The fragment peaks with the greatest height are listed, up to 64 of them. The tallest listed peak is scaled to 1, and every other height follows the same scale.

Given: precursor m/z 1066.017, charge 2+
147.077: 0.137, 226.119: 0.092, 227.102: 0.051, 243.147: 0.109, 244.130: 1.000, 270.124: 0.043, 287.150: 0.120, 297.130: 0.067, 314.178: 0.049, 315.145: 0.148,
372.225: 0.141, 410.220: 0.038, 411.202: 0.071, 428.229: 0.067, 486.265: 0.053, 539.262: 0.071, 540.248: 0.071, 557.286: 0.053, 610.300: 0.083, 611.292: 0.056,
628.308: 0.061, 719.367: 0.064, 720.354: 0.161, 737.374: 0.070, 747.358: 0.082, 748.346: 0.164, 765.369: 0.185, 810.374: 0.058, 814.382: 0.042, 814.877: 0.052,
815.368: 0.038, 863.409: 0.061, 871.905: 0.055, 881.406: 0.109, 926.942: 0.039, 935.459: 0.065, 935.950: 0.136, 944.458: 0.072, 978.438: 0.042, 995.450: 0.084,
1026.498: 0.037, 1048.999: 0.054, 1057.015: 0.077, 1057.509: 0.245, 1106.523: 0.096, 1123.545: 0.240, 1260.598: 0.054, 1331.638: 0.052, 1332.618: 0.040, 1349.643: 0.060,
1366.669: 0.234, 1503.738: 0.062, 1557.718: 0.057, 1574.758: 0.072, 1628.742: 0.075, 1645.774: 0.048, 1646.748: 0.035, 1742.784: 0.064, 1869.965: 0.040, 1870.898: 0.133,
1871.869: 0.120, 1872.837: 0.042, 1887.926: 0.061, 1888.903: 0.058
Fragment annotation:
147.08 → y1
244.13 → y2
372.23 → y3
486.27 → y4
978.44 → y8
1366.67 → y11
1503.74 → y12
315.15 → b2
428.23 → b3
628.31 → b5
765.37 → b6
1645.77 → b13
1887.93 → b15
944.46 → b15 2+
226.12 → y2-H2O
227.10 → y2-NH3
1349.64 → y11-NH3
297.13 → b2-H2O
410.22 → b3-H2O
411.20 → b3-NH3
539.26 → b4-H2O
540.25 → b4-NH3
610.30 → b5-H2O
611.29 → b5-NH3
747.36 → b6-H2O
748.35 → b6-NH3
1557.72 → b12-NH3
1628.74 → b13-NH3
814.38 → b13-H2O 2+
814.88 → b13-NH3 2+
1742.78 → b14-NH3
871.91 → b14-NH3 2+
1870.90 → b15-NH3
935.46 → b15-H2O 2+
935.95 → b15-NH3 2+
287.15 → a2
737.37 → a6
1057.02 → prec-H2O 2+
1057.51 → prec-NH3 2+
243.15 → NK internal
Rank 1: QWIEAHPYKEEYANKPQ, 99%
Bonds covered: 9 of 16
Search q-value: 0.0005
Observed mass: 2130.019 Da

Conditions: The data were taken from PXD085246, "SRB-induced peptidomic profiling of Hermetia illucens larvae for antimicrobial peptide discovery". Origin (species): Hermetia illucens. The study looks for antimicrobial peptides that black soldier fly larvae make when challenged with the sulfate-reducing bacterium Desulfovibrio vulgaris. Fifth-instar larvae injected with D. vulgaris were compared with untreated control larvae by peptidomics, and upregulated peptides were screened as antimicrobial candidates. Recorded for this sample: material: whole larvae; time: fifth-instar larvae, 24 h after challenge; treatment: untreated control; extract: 8 M urea lysate, ultrafiltration filtrate (peptides). The experiment did not involve protease digestion of the sample. The spectra come from Q Exactive HF-X, and fragmentation was by HCD.